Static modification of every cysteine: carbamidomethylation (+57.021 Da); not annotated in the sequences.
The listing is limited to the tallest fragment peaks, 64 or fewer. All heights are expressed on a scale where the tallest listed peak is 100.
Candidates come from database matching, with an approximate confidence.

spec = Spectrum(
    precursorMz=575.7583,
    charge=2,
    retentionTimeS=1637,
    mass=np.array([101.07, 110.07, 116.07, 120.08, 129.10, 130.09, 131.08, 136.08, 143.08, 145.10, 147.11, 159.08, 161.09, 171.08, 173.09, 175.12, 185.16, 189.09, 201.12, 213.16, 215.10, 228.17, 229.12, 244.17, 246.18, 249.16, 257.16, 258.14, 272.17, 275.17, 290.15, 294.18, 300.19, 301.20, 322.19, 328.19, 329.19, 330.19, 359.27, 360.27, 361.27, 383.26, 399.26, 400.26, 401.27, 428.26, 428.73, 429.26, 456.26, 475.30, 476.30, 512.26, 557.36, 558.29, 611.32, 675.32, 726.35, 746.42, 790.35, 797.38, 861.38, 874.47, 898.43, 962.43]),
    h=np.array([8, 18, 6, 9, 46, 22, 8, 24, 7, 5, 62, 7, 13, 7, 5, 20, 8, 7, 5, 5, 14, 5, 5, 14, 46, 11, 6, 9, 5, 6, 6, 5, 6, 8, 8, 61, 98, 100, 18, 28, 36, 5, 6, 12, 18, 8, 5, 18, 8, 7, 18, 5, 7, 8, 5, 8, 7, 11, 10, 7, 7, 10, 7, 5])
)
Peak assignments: 147.11 y1; 129.10 y1-H2O; 136.08 imm(Y); 130.09 y1-NH3; 161.09 a2; 790.35 y6; 120.08 imm(F); 675.32 y5; 189.09 b2; 861.38 y7; 797.38 y7-CH4SO; 898.43 y8-CH4SO; 726.35 y6-CH4SO; 171.08 b2-H2O; 611.32 y5-CH4SO; 512.26 y4; 294.18 y2; 962.43 y8
Possible sequences:
1. TSTADYAM[Oxidation]FK	very strong
Modifications: oxidation on M8
Precursor mass error: +0.7 ppm
Matched intensity: 26%
Protein match: Fibrinogen gamma chain (FGG, P02679)
Residues: 283-292
Taxon: Homo sapiens

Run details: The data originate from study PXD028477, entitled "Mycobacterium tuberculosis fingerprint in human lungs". Species listed for the study: Homo sapiens and Mycobacterium tuberculosis H37Rv. Recorded for this sample: material: exhaled breath condensate; extract: total protein, trypsin digest. Proteins were subjected to digestion with trypsin. Instrument of acquisition: Q Exactive HF-X.